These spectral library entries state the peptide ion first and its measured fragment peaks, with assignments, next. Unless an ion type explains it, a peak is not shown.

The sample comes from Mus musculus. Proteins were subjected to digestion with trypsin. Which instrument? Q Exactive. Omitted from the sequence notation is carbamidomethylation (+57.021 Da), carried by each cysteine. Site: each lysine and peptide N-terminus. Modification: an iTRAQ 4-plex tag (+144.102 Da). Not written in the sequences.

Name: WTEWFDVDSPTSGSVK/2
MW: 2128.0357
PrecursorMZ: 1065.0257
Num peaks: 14
120.080 17 imm. F
145.108 62 intact tag
291.215 100 y1
331.187 25 b1
390.283 21 y2
404.241 16 a2
432.237 19 b2
459.305 80 y3-H2O
533.281 9 a3
543.265 8 b3-H2O
561.278 31 b3
621.371 14 y5
819.473 26 y7
1009.456 17 b6
Confidence: 0.99

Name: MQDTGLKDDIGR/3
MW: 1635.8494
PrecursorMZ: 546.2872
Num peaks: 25
104.053 8 imm. M
145.108 52 intact tag
158.092 16 y1-NH3
175.119 52 y1
215.114 13 y2-NH3
232.141 9 y2
248.155 12 a1
276.149 13 b1
345.224 100 y3
404.210 7 b2
460.251 29 y4
480.783 8 y7²⁺
503.259 8 KDD internal
519.235 30 b3
559.818 58 y9²⁺
575.277 14 y5
589.309 12 b8²⁺
617.332 10 y10²⁺
646.824 39 b9²⁺
672.352 7 y11-H2O²⁺
672.850 18 y11-NH3²⁺
677.302 8 b5
681.361 17 y11²⁺
847.475 9 y6
1233.658 10 y10
Confidence: 0.99

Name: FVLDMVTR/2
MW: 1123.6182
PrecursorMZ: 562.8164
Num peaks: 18
104.053 8 imm. M
112.087 8 imm. R-NH3
120.081 38 imm. F
145.109 46 intact tag
158.092 22 y1-NH3
175.119 100 y1
259.139 13 y2-NH3
264.183 12 a1
292.177 31 b1
328.186 7 VLD internal
391.246 14 b2
504.329 8 b3
506.275 72 y4
619.358 41 b4
621.302 18 y5
734.387 34 y6
750.399 11 b5
833.455 49 y7
Confidence: 0.99

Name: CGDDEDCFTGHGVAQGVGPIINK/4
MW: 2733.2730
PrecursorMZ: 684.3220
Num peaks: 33
110.071 22 imm. H
120.081 13 imm. F
127.087 22 GP-CO internal
145.109 27 intact tag
155.081 32 GP internal
167.093 7 GH-CO internal
183.149 35 PI-CO internal
195.088 9 GH internal
211.144 12 PI internal
268.165 17 GPI internal
291.214 70 y1
305.140 10 b1
364.742 13 y5²⁺
388.232 20 y2-NH3
405.257 95 y2
477.188 21 b3
518.342 100 y3
592.216 29 b4
631.426 25 y4
719.760 27 b11²⁺
728.478 19 y5
739.265 10 b12-H2O²⁺
748.270 80 b12²⁺
785.500 26 y6
797.804 38 b13²⁺
833.323 23 b14²⁺
836.285 31 b6
897.351 11 b15²⁺
925.865 17 b16²⁺
996.313 15 b7
1003.904 8 b18²⁺
1143.383 8 b8
1301.452 16 b10
Confidence: 0.99

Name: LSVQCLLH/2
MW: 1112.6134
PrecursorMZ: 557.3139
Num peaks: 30
110.071 30 imm. H
133.043 9 imm. C(cam)
145.108 25 intact tag
156.077 100 y1
230.198 8 a1
246.127 2 CL-CO internal
251.150 6 y2-H2O
258.193 16 b1
269.161 16 y2
274.122 3 CL internal
289.096 3 QC internal
315.166 2 SVQ internal
327.215 2 b2-H2O
345.226 11 b2
382.245 2 y3
402.181 3 QCL internal
416.299 9 a3
426.284 7 b3-H2O
444.294 28 b3
475.197 3 SVQC internal
542.276 3 y4
544.358 5 a4
572.353 45 b4
704.389 14 a5
715.357 3 b5-NH3
732.384 36 b5
817.474 5 a6
845.469 11 b6
856.431 2 y7
958.553 2 b7
Confidence: 0.99